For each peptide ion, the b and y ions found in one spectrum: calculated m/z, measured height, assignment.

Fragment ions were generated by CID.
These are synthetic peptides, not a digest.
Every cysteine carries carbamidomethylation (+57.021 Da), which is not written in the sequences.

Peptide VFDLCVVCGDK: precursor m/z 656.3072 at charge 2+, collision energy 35
mz[247.1441] = 160 <b2>
mz[262.1397] = 20 <y2>
mz[319.1612] = 140 <y3>
mz[362.1711] = 420 <b3>
mz[419.1833] = 10 <y7++>
mz[475.2551] = 140 <b4>
mz[479.1919] = 519 <y4>
mz[533.2388] = 50 <y9++>
mz[578.2603] = 410 <y5>
mz[606.7730] = 220 <y10++>
mz[635.2858] = 150 <b5>
mz[677.3287] = 340 <y6>
mz[734.3542] = 230 <b6>
mz[833.4226] = 260 <b7>
mz[837.3593] = 889 <y7>
mz[950.4434] = 350 <y8>
mz[993.4532] = 140 <b8>
mz[1050.4747] = 20 <b9>
mz[1065.4703] = 999 <y9>
mz[1165.5016] = 160 <b10>
mz[1212.5387] = 50 <y10>

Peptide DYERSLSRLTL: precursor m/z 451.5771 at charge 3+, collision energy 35
mz[132.1019] = 20 <y1>
mz[233.1496] = 50 <y2>
mz[251.6710] = 460 <y4++>
mz[279.0975] = 180 <b2>
mz[282.6243] = 10 <b4++>
mz[295.1870] = 30 <y5++>
mz[326.1403] = 20 <b5++>
mz[351.7291] = 30 <y6++>
mz[382.6823] = 220 <b6++>
mz[395.2451] = 50 <y7++>
mz[408.1401] = 130 <b3>
mz[426.1983] = 40 <b7++>
mz[473.2956] = 90 <y8++>
mz[502.3347] = 40 <y4>
mz[504.2489] = 40 <b8++>
mz[537.8170] = 999 <y9++>
mz[560.7909] = 60 <b9++>
mz[564.2413] = 30 <b4>
mz[589.3668] = 639 <y5>
mz[611.3148] = 340 <b10++>
mz[619.3486] = 40 <y10++>
mz[651.2733] = 40 <b5>
mz[702.4509] = 20 <y6>
mz[764.3574] = 10 <b6>
mz[789.4828] = 10 <y7>

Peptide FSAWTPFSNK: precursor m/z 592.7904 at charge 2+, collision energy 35
mz[235.1077] = 120 <b2>
mz[261.1557] = 60 <y2>
mz[306.1448] = 80 <b3>
mz[347.1819] = 40 <y6++>
mz[348.1878] = 150 <y3>
mz[440.2216] = 30 <y7++>
mz[475.7402] = 150 <y8++>
mz[492.2242] = 260 <b4>
mz[495.2562] = 60 <y4>
mz[519.2562] = 60 <y9++>
mz[690.3246] = 50 <b6>
mz[693.3566] = 999 <y6>
mz[837.3930] = 50 <b7>
mz[879.4359] = 619 <y7>
mz[924.4250] = 40 <b8>
mz[950.4730] = 579 <y8>
mz[1037.5051] = 180 <y9>
mz[1038.4680] = 80 <b9>

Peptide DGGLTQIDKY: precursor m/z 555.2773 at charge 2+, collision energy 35
mz[173.0557] = 60 <b2>
mz[182.0812] = 360 <y1>
mz[230.0771] = 340 <b3>
mz[310.1761] = 300 <y2>
mz[343.1612] = 290 <b4>
mz[384.2003] = 20 <y6++>
mz[425.2031] = 519 <y3>
mz[440.7424] = 40 <y7++>
mz[444.2089] = 150 <b5>
mz[464.7404] = 250 <b9++>
mz[469.2531] = 60 <y8++>
mz[497.7638] = 50 <y9++>
mz[538.2871] = 430 <y4>
mz[572.2675] = 200 <b6>
mz[666.3457] = 310 <y5>
mz[685.3515] = 480 <b7>
mz[767.3934] = 999 <y6>
mz[800.3785] = 440 <b8>
mz[880.4775] = 70 <y7>
mz[928.4734] = 899 <b9>
mz[937.4989] = 60 <y8>

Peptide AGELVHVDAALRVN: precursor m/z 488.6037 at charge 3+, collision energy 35
mz[232.1292] = 20 <y2>
mz[251.1608] = 40 <y4++>
mz[258.1085] = 120 <b3>
mz[286.6794] = 60 <y5++>
mz[322.1979] = 40 <y6++>
mz[353.6978] = 30 <b7++>
mz[371.1925] = 170 <b4>
mz[388.2303] = 130 <y3>
mz[411.2112] = 200 <b8++>
mz[429.2456] = 30 <y8++>
mz[446.7298] = 140 <b9++>
mz[470.2609] = 260 <b5>
mz[482.2484] = 70 <b10++>
mz[497.7751] = 320 <y9++>
mz[501.3144] = 310 <y4>
mz[538.7904] = 90 <b11++>
mz[547.3093] = 869 <y10++>
mz[572.3515] = 130 <y5>
mz[603.8513] = 490 <y11++>
mz[607.3198] = 30 <b6>
mz[616.8409] = 90 <b12++>
mz[643.3886] = 90 <y6>
mz[666.3751] = 120 <b13++>
mz[668.3726] = 999 <y12++>
mz[696.8834] = 649 <y13++>
mz[706.3882] = 20 <b7>
mz[758.4155] = 50 <y7>
mz[821.4152] = 40 <b8>
mz[857.4839] = 20 <y8>
mz[892.4523] = 60 <b9>
mz[963.4894] = 30 <b10>

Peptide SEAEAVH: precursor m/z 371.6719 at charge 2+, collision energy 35
mz[156.0768] = 20 <y1>
mz[217.0819] = 539 <b2>
mz[255.1452] = 20 <y2>
mz[288.1190] = 70 <b3>
mz[326.1823] = 60 <y3>
mz[328.1559] = 50 <y6++>
mz[417.1616] = 20 <b4>
mz[455.2249] = 140 <y4>
mz[526.2620] = 999 <y5>